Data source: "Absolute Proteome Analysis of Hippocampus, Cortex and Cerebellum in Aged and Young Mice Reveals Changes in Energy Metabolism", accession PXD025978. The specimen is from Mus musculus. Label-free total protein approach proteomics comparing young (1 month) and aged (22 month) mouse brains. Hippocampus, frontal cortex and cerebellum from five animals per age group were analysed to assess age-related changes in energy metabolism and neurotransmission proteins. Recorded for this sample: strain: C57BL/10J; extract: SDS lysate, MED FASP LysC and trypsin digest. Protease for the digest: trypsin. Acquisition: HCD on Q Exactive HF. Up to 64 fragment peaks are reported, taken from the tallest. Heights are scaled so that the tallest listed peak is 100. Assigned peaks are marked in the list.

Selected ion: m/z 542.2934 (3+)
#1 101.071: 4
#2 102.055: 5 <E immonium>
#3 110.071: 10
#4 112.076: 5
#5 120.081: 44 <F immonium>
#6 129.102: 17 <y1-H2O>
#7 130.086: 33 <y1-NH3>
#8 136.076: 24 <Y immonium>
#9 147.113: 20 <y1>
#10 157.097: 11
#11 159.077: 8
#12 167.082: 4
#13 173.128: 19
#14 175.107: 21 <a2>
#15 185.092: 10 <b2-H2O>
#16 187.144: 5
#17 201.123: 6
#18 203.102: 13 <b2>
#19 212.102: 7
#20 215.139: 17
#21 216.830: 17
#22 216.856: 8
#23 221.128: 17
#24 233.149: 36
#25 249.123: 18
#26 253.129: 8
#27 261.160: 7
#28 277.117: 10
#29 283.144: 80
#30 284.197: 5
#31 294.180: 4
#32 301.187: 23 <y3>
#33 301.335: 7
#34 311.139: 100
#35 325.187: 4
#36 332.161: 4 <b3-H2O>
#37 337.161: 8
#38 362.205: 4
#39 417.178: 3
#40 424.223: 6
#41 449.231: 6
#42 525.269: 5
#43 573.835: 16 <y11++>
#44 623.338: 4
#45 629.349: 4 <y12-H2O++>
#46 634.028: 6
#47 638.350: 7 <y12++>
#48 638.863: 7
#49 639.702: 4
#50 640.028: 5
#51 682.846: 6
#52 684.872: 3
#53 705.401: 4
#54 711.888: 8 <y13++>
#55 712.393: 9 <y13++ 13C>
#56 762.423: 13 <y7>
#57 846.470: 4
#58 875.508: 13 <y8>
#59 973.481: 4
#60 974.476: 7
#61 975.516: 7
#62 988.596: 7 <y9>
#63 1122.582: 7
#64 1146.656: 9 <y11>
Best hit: TTFEGTILYRAAPGK
Reliability: 99%
Runners-up: nothing close
Mods: none | Molecular formula: C74H117N19O22 | Calculated mass: 1623.8621 Da | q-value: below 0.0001 | Protein: SH3 domain-containing kinase-binding protein 1 (Sh3kbp1, Q8R550) | Protein positions: 195-209 | Protein's organism: Mus musculus | Measured neutral mass: 1623.858 Da | Order taken from the database: G5-T6, Y9-A12, P13-G14